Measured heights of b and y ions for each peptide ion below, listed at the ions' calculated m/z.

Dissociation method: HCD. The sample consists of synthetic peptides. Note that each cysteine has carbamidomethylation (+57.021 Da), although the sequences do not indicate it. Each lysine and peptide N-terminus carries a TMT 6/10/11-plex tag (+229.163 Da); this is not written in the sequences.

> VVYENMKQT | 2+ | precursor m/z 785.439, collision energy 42
329.239	100% = b1
428.307	62% = b2
591.370	31% = b3
605.382	15% = y3
661.881	3% = b7^2+
720.413	33% = b4
736.422	10% = y4
834.456	45% = b5
850.465	16% = y5
965.496	13% = b6
979.508	7% = y6
1142.571	10% = y7
1241.640	8% = y8

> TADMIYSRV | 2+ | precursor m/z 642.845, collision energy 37
274.187	4% = y2
331.218	23% = b1
361.219	9% = y3
402.255	12% = b2
517.282	100% = b3
524.283	10% = y4
584.305	30% = b8^2+
637.367	5% = y5
648.322	79% = b4
761.406	69% = b5
768.407	61% = y6
883.434	8% = y7
924.470	19% = b6
954.471	20% = y8
1011.502	13% = b7

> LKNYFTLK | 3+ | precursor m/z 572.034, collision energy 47
343.254	46% = b1
350.760	18% = b2^2+
376.276	100% = y1
407.781	45% = b3^2+
450.773	2% = y5^2+
489.313	17% = b4^2+
489.360	31% = y2
562.847	20% = b5^2+
590.407	39% = y3
613.371	10% = b6^2+
686.424	4% = y7^2+
700.512	5% = b2
737.476	20% = y4
814.555	10% = b3
900.539	9% = y5
977.618	4% = b4
1014.582	7% = y6
1124.687	4% = b5

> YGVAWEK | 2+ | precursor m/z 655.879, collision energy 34
376.276	82% = y1
393.234	66% = b1
450.255	58% = b2
505.318	52% = y2
549.323	87% = b3
620.361	80% = b4
691.398	80% = y3
762.435	100% = y4
806.440	35% = b5
861.503	22% = y5
918.525	91% = y6
935.482	48% = b6

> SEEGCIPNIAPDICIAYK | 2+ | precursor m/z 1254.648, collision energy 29
317.202	3% = b1
376.276	17% = y1
446.245	7% = b2
539.339	16% = y2
575.287	11% = b3
610.376	14% = y3
632.309	4% = b4
723.460	5% = y4
792.340	44% = b5
802.439	4% = y12^2+
883.491	14% = y5
905.424	100% = b6
996.575	22% = y6
1002.476	2% = b7
1111.602	3% = y7
1116.519	18% = b8
1208.655	69% = y8
1229.603	35% = b9
1279.692	44% = y9
1300.641	50% = b10
1392.776	8% = y10
1506.819	4% = y11
1512.720	11% = b12
1603.872	81% = y12
1625.804	5% = b13
1716.956	4% = y13
1898.919	3% = b15
1934.008	2% = y15
1969.956	2% = b16

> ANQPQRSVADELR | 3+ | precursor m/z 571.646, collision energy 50
175.119	100% = y1
288.203	61% = y2
301.207	35% = b1
415.250	52% = b2
417.246	30% = y3
462.764	6% = b6^2+
506.280	4% = b7^2+
532.273	5% = y4
543.309	45% = b3
555.815	3% = b8^2+
591.333	3% = b9^2+
603.310	11% = y5
640.362	4% = b4
648.847	11% = b10^2+
649.844	1% = y11^2+
702.378	6% = y6
768.420	5% = b5
789.410	11% = y7

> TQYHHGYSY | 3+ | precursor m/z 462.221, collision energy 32
182.081	60% = y1
269.113	20% = y2
380.203	5% = b4^2+
448.732	28% = b5^2+
459.276	14% = b2
477.243	100% = b6^2+
489.198	4% = y4
558.775	23% = b7^2+
602.291	10% = b8^2+
622.340	28% = b3
759.399	78% = b4

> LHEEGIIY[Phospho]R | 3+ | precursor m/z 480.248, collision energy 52
175.119	31% = y1
240.660	12% = b2^2+
305.182	4% = b3^2+
343.254	100% = b1
418.149	15% = y2
480.313	25% = b2
531.233	14% = y3
609.356	3% = b3
644.317	2% = y4
701.338	4% = y5
738.398	1% = b4

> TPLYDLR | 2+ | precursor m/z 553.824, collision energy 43
175.119	31% = y1
288.203	100% = y2
331.218	26% = b1
403.230	2% = y3
541.355	13% = b3
566.293	1% = y4
679.377	1% = y5
704.418	3% = b4
776.430	8% = y6
819.445	12% = b5